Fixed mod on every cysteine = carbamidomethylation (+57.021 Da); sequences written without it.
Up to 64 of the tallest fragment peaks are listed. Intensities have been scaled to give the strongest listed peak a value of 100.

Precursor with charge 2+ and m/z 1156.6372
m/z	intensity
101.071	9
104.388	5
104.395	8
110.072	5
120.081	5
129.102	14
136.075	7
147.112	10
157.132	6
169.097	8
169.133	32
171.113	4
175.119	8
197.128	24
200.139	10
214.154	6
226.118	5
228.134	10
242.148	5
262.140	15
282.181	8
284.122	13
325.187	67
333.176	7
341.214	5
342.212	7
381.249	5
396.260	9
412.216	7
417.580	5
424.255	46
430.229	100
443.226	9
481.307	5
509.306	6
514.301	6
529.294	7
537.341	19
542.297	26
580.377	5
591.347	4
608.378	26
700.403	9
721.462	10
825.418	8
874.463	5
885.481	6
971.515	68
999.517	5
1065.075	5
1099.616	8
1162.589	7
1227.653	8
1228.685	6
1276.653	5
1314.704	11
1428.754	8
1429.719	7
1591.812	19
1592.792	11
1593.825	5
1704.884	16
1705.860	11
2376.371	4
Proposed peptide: LAPVQVIYNSGAKPPTFVPADK, 99%
PTMs: none | Molecular formula: C108H170N26O30 | Error: +1.0 ppm | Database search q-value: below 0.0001 | Observed mass: 2311.260 Da | Residues whose order the peaks leave open: L1-P3, G11-A12, P15-F17
Fragment assignments: 101.071 (imm. Q), 120.081 (imm. F), 129.102 (y1-H2O+), 136.075 (imm. Y), 147.112 (y1+), 157.132 (a2+), 169.097 (int(AP)), 169.133 (int(PV-CO)), 197.128 (int(PV)), 200.139 (int(AK)), 228.134 (int(VQ)), 262.140 (y2+), 282.181 (b3+), 284.122 (int(PAD)), 325.187 (int(PVQ)), 333.176 (y3+), 381.249 (b4+), 412.216 (y4-H2O+), 424.255 (int(PVQV)), 430.229 (y4+), 443.226 (int(PPTF)), 509.306 (b5+), 529.294 (y5+), 537.341 (int(PVQVI)), 542.297 (int(PPTFV)), 580.377 (a6+), 591.347 (b6-NH3+), 608.378 (b6+), 700.403 (int(PVQVIY)), 721.462 (b7+), 874.463 (y8+), 971.515 (y9+), 1099.616 (y10+), 1227.653 (y12+), 1314.704 (y13+), 1428.754 (y14+), 1591.812 (y15+), 1704.884 (y16+)

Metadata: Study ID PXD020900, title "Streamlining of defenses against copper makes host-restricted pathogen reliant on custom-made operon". The sample comes from Bordetella bronchiseptica. Sample conditions: material: cells; medium: Stainer-Scholte medium. The proteins underwent trypsin digestion. The spectra were recorded on Q Exactive.